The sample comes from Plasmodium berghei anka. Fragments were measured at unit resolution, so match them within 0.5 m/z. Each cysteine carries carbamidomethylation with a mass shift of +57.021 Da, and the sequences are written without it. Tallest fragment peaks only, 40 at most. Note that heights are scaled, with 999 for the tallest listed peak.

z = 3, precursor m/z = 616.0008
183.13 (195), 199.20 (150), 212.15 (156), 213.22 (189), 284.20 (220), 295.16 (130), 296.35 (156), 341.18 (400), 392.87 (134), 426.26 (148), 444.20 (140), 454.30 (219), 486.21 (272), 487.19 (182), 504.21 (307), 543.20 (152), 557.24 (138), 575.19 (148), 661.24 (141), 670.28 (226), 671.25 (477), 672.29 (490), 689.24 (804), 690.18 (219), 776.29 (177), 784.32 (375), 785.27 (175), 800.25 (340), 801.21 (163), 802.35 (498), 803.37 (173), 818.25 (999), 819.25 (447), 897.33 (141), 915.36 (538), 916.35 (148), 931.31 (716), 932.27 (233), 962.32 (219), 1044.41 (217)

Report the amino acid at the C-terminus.
Residue: lysine (K).

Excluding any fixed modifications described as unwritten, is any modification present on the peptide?
Nope.

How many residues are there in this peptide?
Peptide length = 16 residues.

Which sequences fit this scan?
KVLICSTLLEGQYGHK - 99%

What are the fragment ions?
284.20 is y2, 341.18 is b3 or y3, 426.26 is a4, 454.30 is b4, 486.21 is y4-H2O, 504.21 is y4, 671.25 is y6-H2O, 672.29 is b12²⁺, 689.24 is y6, 690.18 is y6 iso1, 784.32 is b7-H2O, 785.27 is b7-H2O iso1, 800.25 is y7-H2O, 801.21 is y7-H2O iso1, 802.35 is b7, 803.37 is b7 iso1, 818.25 is y7, 819.25 is y7 iso1, 915.36 is b8, 916.35 is b8 iso1, 931.31 is y8, 932.27 is y8 iso1, 1044.41 is y9

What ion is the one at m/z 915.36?
Ion: b8. m/z: 915.36. Corresponds to the first 8 residues (KVLICSTL), charge 1+.

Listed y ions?
y2, y4, y6, y7, y8 and y9.

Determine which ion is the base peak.
The m/z 818.25 peak is y7, meaning the last 7 residues (EGQYGHK), charge 1+.

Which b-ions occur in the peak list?
b4, b7, b8 and b12.